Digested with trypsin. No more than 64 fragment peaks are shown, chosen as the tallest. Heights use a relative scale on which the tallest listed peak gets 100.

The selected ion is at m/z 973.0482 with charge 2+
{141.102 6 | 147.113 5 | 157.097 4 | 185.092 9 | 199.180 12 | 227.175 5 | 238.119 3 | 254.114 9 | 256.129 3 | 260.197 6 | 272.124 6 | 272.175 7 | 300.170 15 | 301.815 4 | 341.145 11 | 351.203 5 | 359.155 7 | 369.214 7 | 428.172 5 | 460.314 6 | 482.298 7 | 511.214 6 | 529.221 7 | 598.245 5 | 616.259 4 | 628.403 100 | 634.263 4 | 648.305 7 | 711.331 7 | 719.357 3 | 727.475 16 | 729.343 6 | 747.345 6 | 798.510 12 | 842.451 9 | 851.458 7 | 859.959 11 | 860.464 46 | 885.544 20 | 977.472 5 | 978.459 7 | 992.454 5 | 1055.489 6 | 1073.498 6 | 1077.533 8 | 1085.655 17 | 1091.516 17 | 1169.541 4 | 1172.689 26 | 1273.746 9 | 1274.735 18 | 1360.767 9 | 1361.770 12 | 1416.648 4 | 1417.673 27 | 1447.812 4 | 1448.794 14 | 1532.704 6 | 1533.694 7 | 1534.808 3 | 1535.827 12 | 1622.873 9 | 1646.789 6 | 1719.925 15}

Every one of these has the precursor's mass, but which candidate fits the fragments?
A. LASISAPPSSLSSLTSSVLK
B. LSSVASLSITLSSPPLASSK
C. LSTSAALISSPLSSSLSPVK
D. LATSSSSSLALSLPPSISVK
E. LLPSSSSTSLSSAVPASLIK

LLPSSSSTSLSSAVPASLIK, candidate E.

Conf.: 99%
Fragment assignments: 147.113 = y1, 260.197 = y2, 460.314 = y4, 628.403 = y6, 727.475 = y7, 798.510 = y8, 885.544 = y9, 1085.655 = y11, 1172.689 = y12, 1273.746 = y13, 1360.767 = y14, 1447.812 = y15, 859.959 = y18 2+, 227.175 = b2, 851.458 = y18-NH3 2+, 199.180 = a2, 238.119 = internal-PAS-H2O, 254.114 = internal-PSS-H2O, 256.129 = internal-PAS, 272.124 = internal-PSS, 359.155 = internal-PSSS, 369.214 = internal-PASL, 482.298 = internal-PASLI, 1361.770 = y14 13C